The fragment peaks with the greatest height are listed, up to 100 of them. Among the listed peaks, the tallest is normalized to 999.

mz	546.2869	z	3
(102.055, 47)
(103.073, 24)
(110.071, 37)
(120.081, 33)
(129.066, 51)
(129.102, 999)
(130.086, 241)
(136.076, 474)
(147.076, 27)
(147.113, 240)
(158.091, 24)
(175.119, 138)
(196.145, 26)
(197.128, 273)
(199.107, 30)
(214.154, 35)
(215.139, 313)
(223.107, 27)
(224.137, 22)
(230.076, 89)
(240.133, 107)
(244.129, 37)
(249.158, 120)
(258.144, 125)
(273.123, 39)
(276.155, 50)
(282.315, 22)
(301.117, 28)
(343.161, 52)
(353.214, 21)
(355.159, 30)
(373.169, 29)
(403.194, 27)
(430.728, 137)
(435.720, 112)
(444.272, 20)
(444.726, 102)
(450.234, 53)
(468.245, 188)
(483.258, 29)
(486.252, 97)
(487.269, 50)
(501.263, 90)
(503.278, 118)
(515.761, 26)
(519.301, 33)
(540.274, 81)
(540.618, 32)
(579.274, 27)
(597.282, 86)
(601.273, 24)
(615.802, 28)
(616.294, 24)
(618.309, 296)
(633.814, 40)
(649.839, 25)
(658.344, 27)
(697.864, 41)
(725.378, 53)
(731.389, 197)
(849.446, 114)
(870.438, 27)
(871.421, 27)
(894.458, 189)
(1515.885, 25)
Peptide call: EIKDEKYIDNLEK
Estimated confidence: 99%
Close rivals: none
Modifications: none
Formula: C72H117N17O26
Monoisotopic mass: 1635.8356 Da
Bond coverage: 9 of 12
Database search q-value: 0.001
Protein: Integrin alpha-6 (ITGA6, P23229)
Position in protein: 1104-1116
Protein's organism: Homo sapiens
Observed mass: 1635.839 Da
Residues the ladder does not order: E1-I2, E5-K6, N10-L11
Fragment ions:
mz,ion
147.113,y1 +K
276.155,y2 +E
503.278,y4 +NL
618.309,y5 +D
731.389,y6 +I
894.458,y7 +Y
633.814,y10^2+ +DEK
697.864,y11^2+ +K
486.252,b4
129.102,y1-H2O
130.086,y1-NH3
258.144,y2-H2O
353.214,b3-H2O
468.245,b4-H2O
597.282,b5-H2O
725.378,b6-H2O
444.726,b7-H2O^2+
501.263,b8-H2O^2+
615.802,b10-H2O^2+
616.294,b10-NH3^2+
102.055,a1
215.139,a2
540.274,precursor-H2O^3+
230.076,int. DN
244.129,int. KD
343.161,int. IDN
355.159,int. KDE-H2O
373.169,int. KDE
136.076,Imm-Y

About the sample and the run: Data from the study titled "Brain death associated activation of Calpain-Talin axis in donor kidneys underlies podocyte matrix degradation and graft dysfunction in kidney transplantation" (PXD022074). The sample derives from Homo sapiens. Sample details: run type: fraction series; material: kidney cortex biopsy, pooled; fraction: gel slice 19. Protein cleavage by trypsin. The instrument in this experiment was Q Exactive HF.